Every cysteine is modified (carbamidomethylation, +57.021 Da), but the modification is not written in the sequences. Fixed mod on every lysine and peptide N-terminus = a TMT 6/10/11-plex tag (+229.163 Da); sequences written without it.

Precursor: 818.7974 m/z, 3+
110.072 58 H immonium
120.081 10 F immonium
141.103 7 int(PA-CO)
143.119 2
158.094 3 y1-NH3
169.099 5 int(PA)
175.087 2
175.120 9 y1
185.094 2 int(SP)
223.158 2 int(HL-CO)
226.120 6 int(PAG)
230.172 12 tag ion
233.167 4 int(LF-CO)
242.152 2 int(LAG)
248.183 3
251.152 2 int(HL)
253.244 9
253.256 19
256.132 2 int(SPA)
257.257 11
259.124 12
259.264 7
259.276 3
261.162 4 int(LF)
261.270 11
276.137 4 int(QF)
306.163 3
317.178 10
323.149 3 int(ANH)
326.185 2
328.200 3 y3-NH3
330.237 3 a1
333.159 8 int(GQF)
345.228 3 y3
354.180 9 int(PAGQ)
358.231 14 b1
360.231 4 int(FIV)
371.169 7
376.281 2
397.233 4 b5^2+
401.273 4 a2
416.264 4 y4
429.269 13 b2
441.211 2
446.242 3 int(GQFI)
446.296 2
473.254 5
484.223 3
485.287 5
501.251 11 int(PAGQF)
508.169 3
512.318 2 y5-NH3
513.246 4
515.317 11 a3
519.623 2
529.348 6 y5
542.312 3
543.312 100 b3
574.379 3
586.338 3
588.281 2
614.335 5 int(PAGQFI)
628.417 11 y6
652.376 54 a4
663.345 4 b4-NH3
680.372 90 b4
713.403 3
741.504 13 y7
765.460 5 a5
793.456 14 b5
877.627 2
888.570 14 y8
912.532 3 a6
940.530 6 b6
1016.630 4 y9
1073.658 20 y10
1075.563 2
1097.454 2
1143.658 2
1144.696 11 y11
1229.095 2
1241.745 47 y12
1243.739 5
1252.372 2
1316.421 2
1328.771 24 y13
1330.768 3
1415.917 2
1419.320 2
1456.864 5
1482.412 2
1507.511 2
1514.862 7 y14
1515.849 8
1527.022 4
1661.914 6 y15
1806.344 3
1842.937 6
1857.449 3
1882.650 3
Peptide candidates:
* QANHLFWSPAGQFIVLAGLR, 0.99
PTMs: only the fixed ones | Molecular formula: C113[13C]4H177N30[15N]O27 | Theoretical neutral mass: 2453.3535 Da | Mass error: +6.9 ppm | Intensity explained: 77% | Cleavages seen: 18 of 19 | Measured neutral mass: 2453.370 Da | Residues the ladder does not order: G18-L19

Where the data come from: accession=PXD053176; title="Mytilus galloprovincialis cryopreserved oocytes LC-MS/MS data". The material is from Mytilus galloprovincialis. The study tests how two cryoprotectants, dimethyl sulfoxide and ethylene glycol, affect Mediterranean mussel oocytes, either alone with flash freezing or followed by monitored slow freezing, against seawater controls. Oocytes from four females were split into five treatments. The 20 samples were TMT-labelled and pooled, so each run holds a mix of conditions. Experimental condition: material: oocytes; multiplexed conditions: seawater control, DMSO 1.5 M, ethylene glycol 1.5 M, each cryoprotectant with flash freezing or monitored slow freezing; fraction: 8. Peptides were produced with trypsin as the protease. Instrument = LTQ Orbitrap Elite.